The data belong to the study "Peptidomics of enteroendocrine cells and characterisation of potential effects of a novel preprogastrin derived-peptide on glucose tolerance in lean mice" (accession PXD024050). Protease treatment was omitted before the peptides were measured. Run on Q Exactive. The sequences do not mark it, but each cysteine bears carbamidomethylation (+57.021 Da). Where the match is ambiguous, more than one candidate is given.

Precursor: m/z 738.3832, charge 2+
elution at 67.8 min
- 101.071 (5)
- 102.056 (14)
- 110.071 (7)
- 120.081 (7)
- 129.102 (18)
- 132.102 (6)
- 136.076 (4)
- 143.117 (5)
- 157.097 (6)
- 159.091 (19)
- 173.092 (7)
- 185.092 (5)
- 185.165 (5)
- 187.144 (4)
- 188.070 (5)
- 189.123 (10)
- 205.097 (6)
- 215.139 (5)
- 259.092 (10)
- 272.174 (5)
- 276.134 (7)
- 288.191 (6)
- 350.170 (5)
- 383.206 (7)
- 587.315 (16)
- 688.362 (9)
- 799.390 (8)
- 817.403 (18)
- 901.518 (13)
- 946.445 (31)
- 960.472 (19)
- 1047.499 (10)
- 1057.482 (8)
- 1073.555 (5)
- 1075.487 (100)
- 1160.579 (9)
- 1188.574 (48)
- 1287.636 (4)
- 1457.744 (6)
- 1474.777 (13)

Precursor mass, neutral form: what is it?
Subtract 1.00728 from the m/z and multiply the result by 2: 1474.752 Da.

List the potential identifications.
RSETITEEELVGL (0.99)

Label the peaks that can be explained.
132.102 -> y1 +L, 189.123 -> y2 +G, 288.191 -> y3 +V, 587.315 -> b5, 688.362 -> b6 +T, 817.403 -> b7 +E, 946.445 -> b8 +E, 1075.487 -> b9 +E, 1188.574 -> b10 +L, 1287.636 -> b11 +V, 799.390 -> b7-H2O, 1057.482 -> b9-H2O, 1047.499 -> a9, 1160.579 -> a10, 129.102 -> internal-VG-CO, 157.097 -> internal-VG, 187.144 -> internal-TI-CO, 215.139 -> internal-TI, 259.092 -> internal-EE, 102.056 -> immonium E

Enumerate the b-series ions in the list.
b5, b6, b7, b8, b9, b10 and b11.

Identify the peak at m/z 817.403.
m/z 817.403 is assigned as b7, that is, the first 7 residues (RSETITE), charge 1+.